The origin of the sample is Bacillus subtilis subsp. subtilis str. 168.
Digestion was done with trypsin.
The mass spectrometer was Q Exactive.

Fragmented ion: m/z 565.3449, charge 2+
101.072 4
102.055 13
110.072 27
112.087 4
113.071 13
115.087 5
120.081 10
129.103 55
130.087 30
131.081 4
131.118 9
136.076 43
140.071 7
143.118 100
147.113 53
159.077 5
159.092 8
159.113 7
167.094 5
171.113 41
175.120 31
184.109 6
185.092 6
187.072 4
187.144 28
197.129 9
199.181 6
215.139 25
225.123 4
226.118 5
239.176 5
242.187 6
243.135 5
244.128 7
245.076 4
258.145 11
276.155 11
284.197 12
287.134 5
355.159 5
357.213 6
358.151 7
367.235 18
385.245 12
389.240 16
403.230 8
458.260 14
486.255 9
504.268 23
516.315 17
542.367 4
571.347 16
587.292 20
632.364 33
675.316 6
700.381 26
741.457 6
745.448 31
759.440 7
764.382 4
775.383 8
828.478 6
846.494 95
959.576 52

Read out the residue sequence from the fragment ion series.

Precursor (2+) at m/z 565.3449: neutral mass 1128.675 Da.

Take water plus a proton (19.018) as the start and read the y series from the C-terminus:
y1 147.113: +128.095 = K
y2 276.155: +129.042 = E
y3 389.240: +113.085 = L/I
y4 504.268: +115.028 = D
y5 632.364: +128.096 = K
y6 745.448: +113.084 = L/I
y7 846.494: +101.046 = T
y8 959.576: +113.082 = L/I
Difference between MH+ and the last y ion: 170.11 = a gap that could be A + V, or G + L/I

b series from the N-terminal end, starting value H+ (1.007):
b2 171.113: +170.106 = a gap that could be A + V, or G + L/I
b3 284.197: +113.084 = L/I
b4 385.245: +101.048 = T
b? 741.457: +356.212 = a gap, left open
(MH+ - H2O) less the final b ion: 370.21 = a gap, left open

The steps fix [170.106 Da]LTLKDLEK, where a mass stands for residues that they leave open. Any L could be I.

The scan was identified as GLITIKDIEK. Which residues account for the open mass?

GL accounts for the 170.106 gap (calc. 170.106).
Its calculated mass is 1128.675 Da, and the precursor gives 1128.675.

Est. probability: 0.99
Marked peaks: y1 147.11 | y2 276.16 | y3 389.24 | y4 504.27 | y5 632.36 | y6 745.45 | y7 846.49 | y8 959.58 | b2 171.11 | b3 284.20 | b4 385.25 | b7 741.46 | y1-18 129.10 | y1-17 130.09 | y2-18 258.15 | y4-18 486.26 | y7-18 828.48 | b4-18 367.24 | a2 143.12 | int(IT-28) 187.14 | int(IT-18) 197.13 | int(IT) 215.14 | int(IE-18) 225.12 | int(IK) 242.19 | int(IE) 243.14 | int(KD) 244.13 | int(IKD) 357.21 | int(TIKD) 458.26 | E immonium 102.06